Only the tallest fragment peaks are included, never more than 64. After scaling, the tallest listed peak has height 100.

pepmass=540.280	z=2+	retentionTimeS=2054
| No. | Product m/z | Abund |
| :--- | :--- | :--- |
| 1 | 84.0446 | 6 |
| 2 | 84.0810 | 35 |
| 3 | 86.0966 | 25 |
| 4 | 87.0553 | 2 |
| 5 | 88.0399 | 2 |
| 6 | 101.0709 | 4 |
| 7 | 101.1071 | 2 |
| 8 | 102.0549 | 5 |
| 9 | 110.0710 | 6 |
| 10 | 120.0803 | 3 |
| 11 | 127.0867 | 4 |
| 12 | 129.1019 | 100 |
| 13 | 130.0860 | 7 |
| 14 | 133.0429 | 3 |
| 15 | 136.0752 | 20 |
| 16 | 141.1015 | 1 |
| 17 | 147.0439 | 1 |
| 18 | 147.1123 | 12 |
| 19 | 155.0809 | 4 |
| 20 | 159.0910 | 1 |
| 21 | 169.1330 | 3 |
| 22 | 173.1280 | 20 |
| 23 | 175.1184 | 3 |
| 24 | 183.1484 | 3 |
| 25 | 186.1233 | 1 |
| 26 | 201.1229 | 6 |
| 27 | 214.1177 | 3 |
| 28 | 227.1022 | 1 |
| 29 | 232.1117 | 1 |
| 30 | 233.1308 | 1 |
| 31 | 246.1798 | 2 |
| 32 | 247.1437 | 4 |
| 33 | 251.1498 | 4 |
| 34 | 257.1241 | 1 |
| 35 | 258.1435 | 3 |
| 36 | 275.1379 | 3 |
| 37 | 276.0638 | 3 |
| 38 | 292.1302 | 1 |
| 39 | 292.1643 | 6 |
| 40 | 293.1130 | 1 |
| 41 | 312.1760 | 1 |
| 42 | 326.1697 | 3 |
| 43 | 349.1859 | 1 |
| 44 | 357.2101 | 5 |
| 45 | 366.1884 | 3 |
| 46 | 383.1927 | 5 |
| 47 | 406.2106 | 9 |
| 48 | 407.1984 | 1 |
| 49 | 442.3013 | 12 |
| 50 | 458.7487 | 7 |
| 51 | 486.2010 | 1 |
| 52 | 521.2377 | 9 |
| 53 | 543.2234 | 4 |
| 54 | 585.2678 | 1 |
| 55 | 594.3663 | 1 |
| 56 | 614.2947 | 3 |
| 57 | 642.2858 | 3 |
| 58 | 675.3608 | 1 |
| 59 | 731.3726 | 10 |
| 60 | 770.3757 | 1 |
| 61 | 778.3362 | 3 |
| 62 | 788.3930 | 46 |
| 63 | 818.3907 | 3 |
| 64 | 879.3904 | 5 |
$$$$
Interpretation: YKGPIDC(+57.02)VK
Reliability: high
Modifications: carbamidomethylation on C7 | Matched intensity: 69% | Bonds covered: 7 of 8 | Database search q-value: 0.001 | Residues whose order the peaks leave open: P4-I5
Fragment matches:
m/z 84.0810: Imm-K-NH3
m/z 86.0966: Imm-L/I
m/z 88.0399: Imm-D
m/z 101.1071: Imm-K
m/z 129.1019: y1-H2O
m/z 130.0860: y1-NH3
m/z 133.0429: Imm-C(cam)
m/z 136.0752: Imm-Y
m/z 147.1123: y1
m/z 246.1798: y2
m/z 275.1379: b2-NH3
m/z 292.1643: b2
m/z 326.1697: int. PID
m/z 349.1859: b3
m/z 366.1884: y6^2+
m/z 383.1927: int. GPID
m/z 406.2106: y3
m/z 458.7487: y8^2+
m/z 486.2010: int. PIDC(+57.02)
m/z 521.2377: y4
m/z 585.2678: int. PIDC(+57.02)V
m/z 731.3726: y6
m/z 788.3930: y7

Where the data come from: The specimen is from Mytilus edulis. Sample details: material: digestive gland mitochondria; extract: phosphoprotein enrichment; treatment: normoxic control. Digestion protease: trypsin. Note that the instrument was Q Exactive.